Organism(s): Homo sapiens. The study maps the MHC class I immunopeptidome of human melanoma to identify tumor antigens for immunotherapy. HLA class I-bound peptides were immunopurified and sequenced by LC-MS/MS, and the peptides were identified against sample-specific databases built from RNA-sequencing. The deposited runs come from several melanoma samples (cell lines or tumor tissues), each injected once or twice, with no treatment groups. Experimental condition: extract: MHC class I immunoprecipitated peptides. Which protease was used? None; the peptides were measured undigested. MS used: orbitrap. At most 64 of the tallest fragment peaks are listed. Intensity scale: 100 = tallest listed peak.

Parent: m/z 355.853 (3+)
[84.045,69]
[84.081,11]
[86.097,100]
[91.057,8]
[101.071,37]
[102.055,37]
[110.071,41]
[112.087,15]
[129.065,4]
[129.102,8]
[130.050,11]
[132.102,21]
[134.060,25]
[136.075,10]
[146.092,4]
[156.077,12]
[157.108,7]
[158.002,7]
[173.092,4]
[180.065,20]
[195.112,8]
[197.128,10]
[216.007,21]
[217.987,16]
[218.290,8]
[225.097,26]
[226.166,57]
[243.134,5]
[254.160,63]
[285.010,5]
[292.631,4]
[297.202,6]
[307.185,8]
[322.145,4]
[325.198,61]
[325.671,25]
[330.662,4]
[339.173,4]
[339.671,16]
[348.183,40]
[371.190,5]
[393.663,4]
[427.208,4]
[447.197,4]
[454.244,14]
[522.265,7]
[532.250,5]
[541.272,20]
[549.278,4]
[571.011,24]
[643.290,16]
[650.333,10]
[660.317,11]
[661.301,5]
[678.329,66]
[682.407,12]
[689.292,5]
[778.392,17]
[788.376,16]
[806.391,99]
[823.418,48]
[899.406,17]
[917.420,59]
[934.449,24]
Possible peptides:
  RPAESHQQL 99%
Mods: none | Formula: C44H72N16O15 | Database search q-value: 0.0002 | Taxon: Homo sapiens | Measured neutral mass: 1064.537 Da | Stretches of unproven order: R1-P2
Assigned peaks:
  132.10 y1
  254.16 b2
  325.20 b3
  454.24 b4
  541.27 b5
  678.33 b6
  339.67 b6²⁺
  806.39 b7
  934.45 b8
  243.13 y2-NH3
  371.19 y3-NH3
  307.19 b3-H2O
  660.32 b6-H2O
  661.30 b6-NH3
  330.66 b6-H2O²⁺
  788.38 b7-H2O
  917.42 b8-NH3
  226.17 a2
  297.20 a3
  650.33 a6
  778.39 a7
  225.10 int(SH)
  84.05 Imm-E-H2O
  86.10 Imm-L/I
  101.07 Imm-Q
  102.06 Imm-E
  110.07 Imm-H
  112.09 Imm-R-NH3